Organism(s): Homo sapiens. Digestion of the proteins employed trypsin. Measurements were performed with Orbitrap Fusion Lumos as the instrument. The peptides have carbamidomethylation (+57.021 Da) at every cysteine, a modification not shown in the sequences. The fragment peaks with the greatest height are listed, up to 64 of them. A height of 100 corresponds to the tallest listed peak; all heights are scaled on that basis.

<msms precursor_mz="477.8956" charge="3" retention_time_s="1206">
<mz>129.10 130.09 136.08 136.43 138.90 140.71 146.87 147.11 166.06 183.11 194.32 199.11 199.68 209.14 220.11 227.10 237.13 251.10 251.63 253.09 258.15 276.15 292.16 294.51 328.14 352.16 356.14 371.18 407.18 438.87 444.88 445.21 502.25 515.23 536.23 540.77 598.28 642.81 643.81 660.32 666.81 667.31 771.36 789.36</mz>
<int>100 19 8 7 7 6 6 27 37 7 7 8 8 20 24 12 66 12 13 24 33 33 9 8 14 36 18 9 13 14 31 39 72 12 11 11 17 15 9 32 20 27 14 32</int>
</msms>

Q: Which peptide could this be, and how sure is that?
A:
1. VHDYKEGTPEEK | 0.99

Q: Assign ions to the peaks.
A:
129.10 → y1-H2O
130.09 → y1-NH3
136.08 → Imm-Y
147.11 → y1
199.11 → int(TP)
209.14 → a2
227.10 → int(PE)
237.13 → b2
251.63 → y4²⁺
253.09 → int(HD)
258.15 → y2-H2O
276.15 → y2
292.16 → int(YK)
352.16 → b3
356.14 → int(PEE)
444.88 → y11³⁺
445.21 → y11³⁺+i
502.25 → y4
515.23 → b4
540.77 → y9²⁺
598.28 → y10²⁺
660.32 → y6
666.81 → y11²⁺
667.31 → y11²⁺+i
771.36 → y7-H2O
789.36 → y7